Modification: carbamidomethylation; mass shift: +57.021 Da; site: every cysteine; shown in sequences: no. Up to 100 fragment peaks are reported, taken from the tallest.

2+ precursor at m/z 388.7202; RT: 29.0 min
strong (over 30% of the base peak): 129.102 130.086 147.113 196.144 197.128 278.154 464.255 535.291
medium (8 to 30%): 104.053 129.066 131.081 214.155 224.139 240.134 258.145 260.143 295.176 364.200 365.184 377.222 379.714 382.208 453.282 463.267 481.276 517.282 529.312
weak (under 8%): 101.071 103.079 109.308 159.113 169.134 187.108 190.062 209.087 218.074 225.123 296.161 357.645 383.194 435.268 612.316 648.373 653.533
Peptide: QIASVMK (99%)
Modifications: none; Calculated monoisotopic mass: 775.4262 Da; Intensity explained: 68%; Bonds covered: 6 of 6; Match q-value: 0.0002; Protein match: Aspartate aminotransferase, cytoplasmic (GOT1, P17174); Location: 208-214; Taxon: Homo sapiens; Neutral mass: 775.426 Da; Order taken from the database: none
Peak assignments: a1 (101.071); immonium M (104.053); y1-H2O (129.102); y1-NH3 (130.086); y1 (147.113); int SV-CO (159.113); int SV (187.108); a2 (214.155); b2-H2O (224.139); b2-NH3 (225.123); int ASV-H2O (240.134); int ASV (258.145); y2-H2O (260.143); y2 (278.154); b3-H2O (295.176); b3-NH3 (296.161); y3 (377.222); p-H2O²⁺ (379.714); b4-H2O (382.208); b4-NH3 (383.194); y4 (464.255); b5-H2O (481.276); y5-H2O (517.282); y5 (535.291); b6-H2O (612.316); y6 (648.373)

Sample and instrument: In terms of species, the sample is from Homo sapiens. The sample: run type: fraction series; material: kidney cortex biopsy, pooled; fraction: gel slice 15. Enzyme: trypsin. Instrument used: Q Exactive HF.